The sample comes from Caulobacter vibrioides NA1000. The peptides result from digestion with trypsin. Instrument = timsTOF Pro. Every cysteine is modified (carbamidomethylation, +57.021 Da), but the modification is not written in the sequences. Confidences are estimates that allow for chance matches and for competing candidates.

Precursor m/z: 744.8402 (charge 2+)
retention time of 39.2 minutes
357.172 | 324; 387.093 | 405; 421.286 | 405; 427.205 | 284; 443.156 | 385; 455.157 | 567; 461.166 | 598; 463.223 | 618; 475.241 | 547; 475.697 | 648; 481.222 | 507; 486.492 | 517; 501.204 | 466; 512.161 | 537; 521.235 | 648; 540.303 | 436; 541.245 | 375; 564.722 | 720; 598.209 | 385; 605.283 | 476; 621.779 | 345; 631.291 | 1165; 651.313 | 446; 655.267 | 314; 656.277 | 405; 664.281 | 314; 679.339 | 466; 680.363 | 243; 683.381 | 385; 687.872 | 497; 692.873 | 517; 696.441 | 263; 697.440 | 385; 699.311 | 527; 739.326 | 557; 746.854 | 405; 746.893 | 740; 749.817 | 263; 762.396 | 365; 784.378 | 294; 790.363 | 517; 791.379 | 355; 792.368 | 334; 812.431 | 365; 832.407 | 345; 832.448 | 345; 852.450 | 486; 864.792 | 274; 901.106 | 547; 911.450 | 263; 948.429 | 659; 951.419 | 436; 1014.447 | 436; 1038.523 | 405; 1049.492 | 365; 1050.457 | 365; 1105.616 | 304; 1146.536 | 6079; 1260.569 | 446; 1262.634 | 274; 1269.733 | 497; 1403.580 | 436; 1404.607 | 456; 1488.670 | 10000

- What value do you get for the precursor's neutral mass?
  Computed: 1487.666 Da. Method: (m/z − 1.00728) × 2.

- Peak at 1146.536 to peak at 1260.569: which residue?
  Observed 114.033, residue mass 114.043, matched to asparagine (N).

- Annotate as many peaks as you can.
  y(3) +NWR 475.241 | y(5) +WE 790.363 | y(7) +SA 948.429 | y(8) +T 1049.492 | y(9) +P 1146.536 | y(10) +N 1260.569 | b(5) 541.245 | b(7) +SA 699.311 | b(9) +WE 1014.447 | y(10)-H2O++ 621.779 | precursor 1488.670

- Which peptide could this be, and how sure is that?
  PMNPTSAWENWR, very high, 99%

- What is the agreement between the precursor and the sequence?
  The theoretical m/z is 744.8381, which gives an error of +2.9 ppm.

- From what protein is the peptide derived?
  Methyltransferase (CCNA_00558, A0A0H3C502), residues 181 to 192.

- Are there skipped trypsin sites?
  None present.